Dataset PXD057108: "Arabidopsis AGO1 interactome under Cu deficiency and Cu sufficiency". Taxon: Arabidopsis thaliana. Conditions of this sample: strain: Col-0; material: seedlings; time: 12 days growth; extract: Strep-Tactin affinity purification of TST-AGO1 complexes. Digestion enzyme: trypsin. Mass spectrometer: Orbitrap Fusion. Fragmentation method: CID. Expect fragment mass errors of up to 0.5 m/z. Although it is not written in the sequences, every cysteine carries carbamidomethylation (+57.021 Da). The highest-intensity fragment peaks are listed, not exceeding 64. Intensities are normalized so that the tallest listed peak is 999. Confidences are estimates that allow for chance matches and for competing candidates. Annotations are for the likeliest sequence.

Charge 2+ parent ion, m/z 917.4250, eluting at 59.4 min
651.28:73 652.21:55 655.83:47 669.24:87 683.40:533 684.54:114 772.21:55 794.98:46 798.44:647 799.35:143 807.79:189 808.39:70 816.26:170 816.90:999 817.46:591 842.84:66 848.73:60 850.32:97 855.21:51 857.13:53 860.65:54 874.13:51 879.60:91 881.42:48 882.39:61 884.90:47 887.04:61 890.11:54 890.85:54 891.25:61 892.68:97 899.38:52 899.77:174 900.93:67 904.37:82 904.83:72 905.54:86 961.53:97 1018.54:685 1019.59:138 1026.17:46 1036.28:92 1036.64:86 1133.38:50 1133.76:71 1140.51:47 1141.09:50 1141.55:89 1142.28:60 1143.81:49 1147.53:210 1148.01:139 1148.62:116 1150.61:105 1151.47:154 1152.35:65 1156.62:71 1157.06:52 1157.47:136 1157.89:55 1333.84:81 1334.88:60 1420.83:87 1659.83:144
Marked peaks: {"669.24": "b6-H2O", "683.40": "y6", "684.54": "y6 13C", "798.44": "y7", "816.26": "b7", "816.90": "y14^2", "855.21": "b8-H2O", "874.13": "y15^2", "961.53": "y8", "1018.54": "y9", "1019.59": "y9 13C", "1036.28": "b9", "1133.38": "b10-H2O", "1147.53": "y10", "1151.47": "b10", "1152.35": "b10 13C", "1333.84": "y11", "1334.88": "y11 13C", "1420.83": "y12", "1659.83": "b15"}
Matches:
1. SNPDSWEGYDPAQLVR (99%)
Formula: C80H116N22O28
Mass error: +1.4 ppm
Backbone bonds with an ion: 10 of 15
Observed mass: 1832.835 Da
Stretches of unproven order: P3-D4, P11-V15